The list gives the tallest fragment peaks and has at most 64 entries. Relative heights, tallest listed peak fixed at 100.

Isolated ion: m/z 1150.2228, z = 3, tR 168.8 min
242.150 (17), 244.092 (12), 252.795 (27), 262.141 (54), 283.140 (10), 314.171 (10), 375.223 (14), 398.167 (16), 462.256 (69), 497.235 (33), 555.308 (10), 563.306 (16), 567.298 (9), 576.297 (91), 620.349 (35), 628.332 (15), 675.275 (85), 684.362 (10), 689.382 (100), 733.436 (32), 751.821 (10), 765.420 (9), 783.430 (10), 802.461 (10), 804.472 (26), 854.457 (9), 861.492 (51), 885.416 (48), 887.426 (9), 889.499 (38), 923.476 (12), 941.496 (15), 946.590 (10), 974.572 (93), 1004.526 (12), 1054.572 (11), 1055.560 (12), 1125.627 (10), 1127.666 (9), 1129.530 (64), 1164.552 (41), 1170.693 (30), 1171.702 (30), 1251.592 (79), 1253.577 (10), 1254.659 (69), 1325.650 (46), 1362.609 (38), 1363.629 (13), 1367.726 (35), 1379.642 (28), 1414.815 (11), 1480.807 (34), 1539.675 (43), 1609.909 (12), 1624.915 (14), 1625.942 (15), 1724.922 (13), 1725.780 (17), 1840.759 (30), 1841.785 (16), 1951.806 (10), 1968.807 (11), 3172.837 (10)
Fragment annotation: {"262.141": "y2", "375.223": "y3", "462.256": "y4", "576.297": "y5", "689.382": "y6", "802.461": "y7", "889.499": "y8", "1004.526": "y9", "1164.552": "y10", "1251.592": "y11", "1379.642": "y12", "1539.675": "y13", "1725.780": "y14", "1840.759": "y15", "1968.807": "y16", "684.362": "b6", "783.430": "b7", "941.496": "b9", "1054.572": "b10", "1125.627": "b11", "563.306": "b11 2+", "1254.659": "b12", "1367.726": "b13", "1480.807": "b14", "1362.609": "y12-NH3", "1951.806": "y16-NH3", "765.420": "b7-H2O", "923.476": "b9-H2O", "242.150": "internal-LQ", "244.092": "internal-QD", "314.171": "internal-IAE"}
Best hit: DIKPETVGTIAEILQDWC[Carbamidomethyl]QSC[Carbamidomethyl]DSILNSIDK
Certainty: 0.99
PTMs: carbamidomethylation on C18 and carbamidomethylation on C21; Molecular formula: C147H238N38O53S2; Monoisotopic mass: 3447.6538 Da; Mass error: -2.1 ppm; Explained intensity: 53%; Bond coverage: 22 of 29; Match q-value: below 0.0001; From protein: PCI domain-containing protein (NEMVEDRAFT_v1g244366, A7SCT7); Protein's organism: Nematostella vectensis; Precursor neutral mass: 3447.647 Da; Stretches of unproven order: D1-T6, G8-T9, D29-K30

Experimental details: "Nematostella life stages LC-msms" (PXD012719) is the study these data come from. The biological source of the sample is Nematostella vectensis. The digesting enzyme was trypsin. Fragment spectra were generated by HCD and measured on Q Exactive.